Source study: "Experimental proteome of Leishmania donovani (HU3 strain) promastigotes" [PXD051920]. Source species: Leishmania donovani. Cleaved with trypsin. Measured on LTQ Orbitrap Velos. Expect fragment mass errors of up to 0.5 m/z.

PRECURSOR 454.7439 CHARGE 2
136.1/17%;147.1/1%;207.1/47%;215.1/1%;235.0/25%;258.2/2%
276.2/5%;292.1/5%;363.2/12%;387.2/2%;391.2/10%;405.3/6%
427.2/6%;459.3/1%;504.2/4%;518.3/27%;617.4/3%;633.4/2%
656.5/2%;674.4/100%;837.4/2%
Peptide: AYGVLEEK
Est. probability: 99%
PTMs: none; Molecular formula: C41H65N9O14; Theoretical neutral mass: 907.4651 Da; Precursor error: +9.0 ppm; Share of listed intensity explained: 96%; Bonds covered: 7 of 7; Order not shown by the fragments: none
Annotated peaks: 147.1 = y1 +K, 276.2 = y2 +E, 405.3 = y3 +E, 518.3 = y4 +L, 617.4 = y5 +V, 674.4 = y6 +G, 837.4 = y7 +Y, 235.0 = b2 +AY, 292.1 = b3 +G, 391.2 = b4 +V, 504.2 = b5 +L, 633.4 = b6 +E, 258.2 = y2-H2O, 387.2 = y3-H2O, 207.1 = a2, 363.2 = a4, 136.1 = immonium Y